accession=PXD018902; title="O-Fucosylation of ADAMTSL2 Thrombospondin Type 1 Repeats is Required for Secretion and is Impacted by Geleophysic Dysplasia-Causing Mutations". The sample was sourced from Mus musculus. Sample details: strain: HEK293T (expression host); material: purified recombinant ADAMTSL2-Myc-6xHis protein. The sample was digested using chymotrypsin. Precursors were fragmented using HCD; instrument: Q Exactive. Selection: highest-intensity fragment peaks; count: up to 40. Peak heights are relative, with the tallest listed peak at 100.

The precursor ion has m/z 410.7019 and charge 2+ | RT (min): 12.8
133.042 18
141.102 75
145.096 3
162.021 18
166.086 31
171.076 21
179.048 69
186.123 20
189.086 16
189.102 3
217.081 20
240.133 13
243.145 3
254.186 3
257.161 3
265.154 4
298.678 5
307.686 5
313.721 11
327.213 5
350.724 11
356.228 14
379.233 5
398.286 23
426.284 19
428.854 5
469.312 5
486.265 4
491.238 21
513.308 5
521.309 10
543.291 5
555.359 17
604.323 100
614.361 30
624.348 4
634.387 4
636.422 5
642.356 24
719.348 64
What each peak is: 179.048 is y1 +C[Carbamidomethyl]; 491.238 is y4 +RGV; 604.323 is y5 +L; 719.348 is y6 +D; 217.081 is b2 +TD; 486.265 is b4 +LR; 543.291 is b5 +G; 642.356 is b6 +V; 624.348 is b6-H2O; 189.086 is a2; 614.361 is a6; 327.213 is internal LRG; 426.284 is internal LRGV; 133.042 is imm(C(cam))
Candidate sequences: {"TDLRGVC[Carbamidomethyl]": "near certain"}
Chemical formula: C32H57N11O12S
Share of listed intensity explained: 55%
Cleavages seen: 6 of 6
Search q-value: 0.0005
Source protein: ADAMTS-like protein 2 (Adamtsl2, Q7TSK7)
Protein positions: 174-180
Neutral mass: 819.389 Da
Termini: one end was not made by the enzyme
Residues the ladder does not order: none